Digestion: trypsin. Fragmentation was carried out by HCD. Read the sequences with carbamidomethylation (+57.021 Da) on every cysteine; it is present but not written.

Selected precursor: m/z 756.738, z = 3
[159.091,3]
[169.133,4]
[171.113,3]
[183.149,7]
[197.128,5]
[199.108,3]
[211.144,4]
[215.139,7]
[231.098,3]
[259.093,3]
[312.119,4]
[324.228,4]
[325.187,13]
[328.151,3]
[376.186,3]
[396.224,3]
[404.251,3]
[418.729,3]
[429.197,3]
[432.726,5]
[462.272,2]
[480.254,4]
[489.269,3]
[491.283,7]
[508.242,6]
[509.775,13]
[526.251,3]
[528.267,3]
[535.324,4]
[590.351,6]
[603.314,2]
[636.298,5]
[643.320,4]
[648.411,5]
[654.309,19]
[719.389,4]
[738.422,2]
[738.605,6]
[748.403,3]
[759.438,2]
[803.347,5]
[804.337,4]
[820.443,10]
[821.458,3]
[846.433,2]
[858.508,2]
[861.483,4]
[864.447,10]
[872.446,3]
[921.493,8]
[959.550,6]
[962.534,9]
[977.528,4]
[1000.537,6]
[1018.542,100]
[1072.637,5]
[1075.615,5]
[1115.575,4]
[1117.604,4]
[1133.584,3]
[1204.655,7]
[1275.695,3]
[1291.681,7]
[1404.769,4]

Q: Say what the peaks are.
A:
ion	m/z
y4	404.251
y5	491.283
y6	590.351
y7	719.389
y8	820.443
y9	921.493
y10	1018.542
y10^2	509.775
y11	1117.604
y12	1204.655
y13	1291.681
y14	1404.769
b2	259.093
b5	526.251
b6	654.309
b8	864.447
b9	977.528
y10-H2O	1000.537
b3-H2O	312.119
b5-H2O	508.242
b6-H2O	636.298
b8-H2O	846.433
b11-H2O	1133.584
a2	231.098
int. PV-CO	169.133
int. PT-CO	171.113
int. PI-CO	183.149
int. PV	197.128
int. PT	199.108
int. PI	211.144
int. PIL	324.228
int. PVQ	325.187
int. APVQ	396.224
int. PTTE	429.197
int. PTTEV	528.267
int. PVQPI	535.324
int. PVQPIL	648.411

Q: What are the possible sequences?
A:
- EEAPVQPILSSVPTTEVSTGVK (99%)